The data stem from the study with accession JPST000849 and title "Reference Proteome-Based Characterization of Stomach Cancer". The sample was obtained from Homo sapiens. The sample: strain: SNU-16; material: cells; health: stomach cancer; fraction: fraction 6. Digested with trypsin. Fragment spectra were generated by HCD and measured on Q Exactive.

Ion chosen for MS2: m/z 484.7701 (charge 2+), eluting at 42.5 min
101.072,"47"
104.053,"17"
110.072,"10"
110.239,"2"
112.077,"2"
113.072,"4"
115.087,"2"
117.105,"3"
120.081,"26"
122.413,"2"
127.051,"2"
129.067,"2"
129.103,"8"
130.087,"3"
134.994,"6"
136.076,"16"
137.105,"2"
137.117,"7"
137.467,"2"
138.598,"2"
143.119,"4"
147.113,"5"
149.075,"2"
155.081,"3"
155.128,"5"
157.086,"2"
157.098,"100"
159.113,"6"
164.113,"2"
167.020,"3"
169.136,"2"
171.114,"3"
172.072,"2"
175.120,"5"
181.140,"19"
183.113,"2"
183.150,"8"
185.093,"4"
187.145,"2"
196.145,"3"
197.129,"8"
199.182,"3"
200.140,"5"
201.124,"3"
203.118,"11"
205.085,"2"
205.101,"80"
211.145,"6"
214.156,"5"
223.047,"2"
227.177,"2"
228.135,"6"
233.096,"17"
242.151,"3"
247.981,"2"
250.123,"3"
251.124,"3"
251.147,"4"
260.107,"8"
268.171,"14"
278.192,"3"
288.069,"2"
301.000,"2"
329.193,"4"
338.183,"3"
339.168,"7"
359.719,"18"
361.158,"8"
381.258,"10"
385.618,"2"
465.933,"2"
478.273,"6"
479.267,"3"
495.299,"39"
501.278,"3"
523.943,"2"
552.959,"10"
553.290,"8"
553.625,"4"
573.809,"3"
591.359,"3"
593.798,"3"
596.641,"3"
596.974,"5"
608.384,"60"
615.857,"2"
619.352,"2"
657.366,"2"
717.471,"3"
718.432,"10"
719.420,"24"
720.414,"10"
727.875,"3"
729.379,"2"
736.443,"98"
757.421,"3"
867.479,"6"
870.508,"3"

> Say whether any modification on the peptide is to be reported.
Yes, modified as follows: a heavy SILAC label on R8.

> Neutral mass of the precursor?
By the relation M = (m/z − 1.00728) × 2, M is 967.526 Da.

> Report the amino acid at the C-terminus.
R = arginine.

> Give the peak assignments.
| m/z | ion |
|---|---|
| 181.14 | y1 |
| 268.17 | y2 |
| 381.26 | y3 |
| 495.30 | y4 |
| 608.38 | y5 |
| 736.44 | y6 |
| 867.48 | y7 |
| 233.10 | b2 |
| 361.16 | b3 |
| 164.11 | y1-NH3 |
| 251.15 | y2-NH3 |
| 478.27 | y4-NH3 |
| 591.36 | y5-NH3 |
| 718.43 | y6-H2O |
| 719.42 | y6-NH3 |
| 359.72 | y6-H2O^2 |
| 205.10 | a2 |
| 183.11 | internal LS-H2O |
| 200.14 | internal LN-CO |
| 201.12 | internal LS |
| 214.16 | internal QL-CO |
| 228.14 | internal LN |
| 242.15 | internal QL |
| 260.11 | internal MQ |
| 101.07 | immonium Q |
| 104.05 | immonium M |

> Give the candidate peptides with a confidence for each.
{"TMQLNLSR(+6.02)": "99%"}

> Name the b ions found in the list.
b2 and b3.

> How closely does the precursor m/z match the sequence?
The m/z should be 484.7681 in theory, so the error is +4.1 ppm.

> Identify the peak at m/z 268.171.
m/z 268.171, ion y2, the last 2 residues (SR), charge 1+.